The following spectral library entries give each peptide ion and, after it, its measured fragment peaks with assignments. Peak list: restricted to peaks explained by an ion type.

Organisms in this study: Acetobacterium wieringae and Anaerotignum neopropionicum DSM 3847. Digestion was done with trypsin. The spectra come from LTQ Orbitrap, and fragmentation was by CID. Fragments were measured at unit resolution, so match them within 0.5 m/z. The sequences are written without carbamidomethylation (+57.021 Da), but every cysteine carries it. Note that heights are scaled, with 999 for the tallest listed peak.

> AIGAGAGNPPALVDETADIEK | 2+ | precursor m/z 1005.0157
- 413.3,20 [a6]
- 480.3,20 [b7-H2O]
- 504.5,26 [y4]
- 567.1,34 [y10^2]
- 594.5,155 [b8-H2O]
- 612.3,69 [b8]
- 699.5,71 [y13^2]
- 709.2,53 [b9]
- 912.9,126 [y19^2]
- 920.2,52 [y8]
- 969.7,25 [y20^2]
- 1072.6,26 [b13-NH3]
- 1089.5,23 [b13]
- 1132.7,50 [y10]
- 1300.7,61 [y12]
- 1379.7,29 [y13-H2O]
- 1397.7,999 [y13]
- 1511.9,49 [y14]
- 1696.7,48 [y17]
Certainty: almost certain, 99%

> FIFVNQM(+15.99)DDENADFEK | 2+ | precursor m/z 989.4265
- 408.0,82 [b3]
- 423.4,98 [y3]
- 479.2,88 [a4]
- 538.4,168 [y4]
- 604.2,35 [b5-NH3]
- 609.5,106 [y5]
- 723.4,174 [y6]
- 732.3,84 [b6-NH3]
- 736.3,107 [y12^2]
- 785.9,160 [y13^2]
- 850.5,194 [y14-H2O^2]
- 852.6,65 [y7]
- 859.5,999 [y14^2]
- 879.2,61 [b7-NH3]
- 896.4,36 [b7]
- 967.3,197 [y8]
- 968.3,36 [y8 13C]
- 1082.4,260 [y9]
- 1083.4,52 [y9 13C]
- 1126.2,86 [b9]
- 1211.5,42 [y10-H2O]
- 1229.6,389 [y10]
- 1255.3,100 [b10]
- 1339.6,80 [y11-H2O]
- 1340.5,180 [y11-NH3]
- 1341.4,45 [y11-NH3 13C]
- 1357.4,186 [y11]
- 1423.5,74 [b12-NH3]
- 1424.5,44 [b12-NH3 13C]
- 1440.4,142 [b12]
- 1441.3,43 [b12 13C]
- 1454.5,95 [y12-NH3]
- 1471.4,794 [y12]
- 1472.5,132 [y12 13C]
- 1555.4,172 [b13]
- 1570.7,212 [y13]
- 1717.7,98 [y14]
Certainty: almost certain, 99%

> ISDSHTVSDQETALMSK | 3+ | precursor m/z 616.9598
- 234.2,121 [y2]
- 365.2,257 [y3]
- 454.2,119 [y8^2]
- 462.9,87 [b9-H2O^2]
- 471.7,278 [b9^2]
- 478.3,270 [y4]
- 511.8,77 [y9^2]
- 535.9,327 [b10^2]
- 540.3,87 [b5]
- 549.3,233 [y5]
- 555.3,175 [y10^2]
- 591.4,338 [b11-H2O^2]
- 600.4,699 [b11^2]
- 605.2,986 [y11^2]
- 650.5,999 [y6]
- 677.5,223 [b13-H2O^2]
- 686.3,274 [b13^2]
- 722.4,143 [b7-H2O]
- 740.4,495 [b7]
- 743.1,222 [b14^2]
- 761.5,208 [y7-H2O]
- 767.5,142 [y14^2]
- 779.3,665 [y7]
- 808.4,104 [b15^2]
- 825.0,716 [y15^2]
- 827.6,213 [b8]
- 859.6,605 [y16-H2O^2]
- 868.4,927 [y16^2]
- 907.6,149 [y8]
- 942.3,300 [b9]
- 1022.3,86 [y9]
- 1070.6,119 [b10]
- 1109.4,143 [y10]
Certainty: highly likely, 90%
Not ruled out: ISDSHTVSDQETALM(+15.99)AK, less likely, 5%

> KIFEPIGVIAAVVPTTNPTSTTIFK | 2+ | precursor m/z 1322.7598
- 728.3,30 [b6]
- 884.7,88 [b8]
- 885.6,26 [b8 13C]
- 894.5,90 [y8]
- 895.6,29 [y8 13C]
- 969.5,20 [a9]
- 979.6,32 [b9-H2O]
- 997.8,129 [b9]
- 998.7,49 [b9 13C]
- 1068.5,122 [b10]
- 1069.5,50 [b10 13C]
- 1109.6,31 [y10]
- 1139.7,169 [b11]
- 1140.7,57 [b11 13C]
- 1221.7,23 [b12-NH3]
- 1238.7,549 [b12]
- 1239.8,208 [b12 13C]
- 1289.7,74 [y12-H2O]
- 1307.7,999 [y12]
- 1308.6,578 [y12 13C]
- 1337.7,66 [b13]
- 1338.8,38 [b13 13C]
- 1388.7,46 [y13-H2O]
- 1406.8,584 [y13]
- 1407.6,317 [y13 13C]
- 1505.8,200 [y14]
- 1506.8,98 [y14 13C]
- 1576.9,195 [y15]
- 1577.7,118 [y15 13C]
- 1647.8,220 [y16]
- 1648.8,154 [y16 13C]
- 1750.8,63 [b17]
- 1751.8,49 [b17 13C]
- 1760.9,192 [y17]
- 1761.9,195 [y17 13C]
- 1916.9,83 [y19]
- 1918.0,70 [y19 13C]
Certainty: almost certain, 99%

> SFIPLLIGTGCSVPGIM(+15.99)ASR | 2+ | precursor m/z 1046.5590
- 480.2,51 [y4]
- 671.3,28 [b6]
- 747.4,999 [y7]
- 748.5,88 [y7 13C]
- 784.4,58 [b7]
- 846.5,52 [y8]
- 863.9,33 [y17-H2O^2]
- 873.1,214 [y17^2]
- 933.6,28 [y9]
- 999.5,21 [b10]
- 1093.6,31 [y10]
- 1150.5,73 [y11]
- 1251.4,55 [y12]
- 1308.6,153 [y13]
- 1309.5,103 [y13 13C]
- 1345.5,590 [b13]
- 1346.7,118 [b13 13C]
- 1421.6,41 [y14]
- 1422.6,23 [y14 13C]
- 1594.9,24 [b16-H2O]
- 1612.7,69 [b16]
- 1613.7,29 [b16 13C]
Certainty: highly likely, 90%